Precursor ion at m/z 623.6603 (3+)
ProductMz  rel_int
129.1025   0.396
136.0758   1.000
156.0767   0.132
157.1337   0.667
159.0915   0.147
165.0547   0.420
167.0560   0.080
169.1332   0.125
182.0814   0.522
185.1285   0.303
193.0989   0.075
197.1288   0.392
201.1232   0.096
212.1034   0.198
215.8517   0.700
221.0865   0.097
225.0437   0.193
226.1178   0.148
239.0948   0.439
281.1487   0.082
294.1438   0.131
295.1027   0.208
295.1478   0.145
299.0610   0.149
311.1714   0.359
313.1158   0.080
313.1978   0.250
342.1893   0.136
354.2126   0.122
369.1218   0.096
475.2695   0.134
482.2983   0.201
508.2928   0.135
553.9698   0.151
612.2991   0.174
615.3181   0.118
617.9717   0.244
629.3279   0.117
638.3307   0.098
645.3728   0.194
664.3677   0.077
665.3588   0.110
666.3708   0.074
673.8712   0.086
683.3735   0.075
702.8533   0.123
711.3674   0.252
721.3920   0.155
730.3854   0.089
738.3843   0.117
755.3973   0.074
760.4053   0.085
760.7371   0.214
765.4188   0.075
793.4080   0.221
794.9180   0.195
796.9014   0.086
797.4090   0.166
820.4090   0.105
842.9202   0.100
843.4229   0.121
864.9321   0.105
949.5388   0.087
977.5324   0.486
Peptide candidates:
  ALEWIRAHPQKEEVY (highly likely, 90%)
Modifications: none; Elemental formula: C86H129N23O24; Theoretical neutral mass: 1867.9581 Da; From protein: Uncharacterized protein (HERILL_LOCUS5469, A0A7R8UL02); Residues: 101-115; Protein's organism: Hermetia illucens; Neutral mass: 1867.959 Da
Matched peaks: 182.0814 y1 | 281.1487 y2 | 842.9202 y13^2 | 185.1285 b2 | 977.5324 b8 | 730.3854 b12^2 | 794.9180 b13^2 | 721.3920 b12-18^2 | 157.1337 a2 | 949.5388 a8 | 354.2126 int PQK | 612.2991 int PQKEE | 711.3674 int PQKEEV | 136.0758 imm(Y) | 159.0915 imm(W) | 843.4229 y13^2 M+1

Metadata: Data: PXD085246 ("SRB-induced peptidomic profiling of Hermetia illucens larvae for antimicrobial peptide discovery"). Species: Hermetia illucens. Recorded for this sample: material: whole larvae; time: fifth-instar larvae, 24 h after challenge; treatment: untreated control; extract: 8 M urea lysate, ultrafiltration filtrate (peptides). The peptides were not produced by a protease digestion step. The spectra come from Q Exactive HF-X, and fragmentation was by HCD.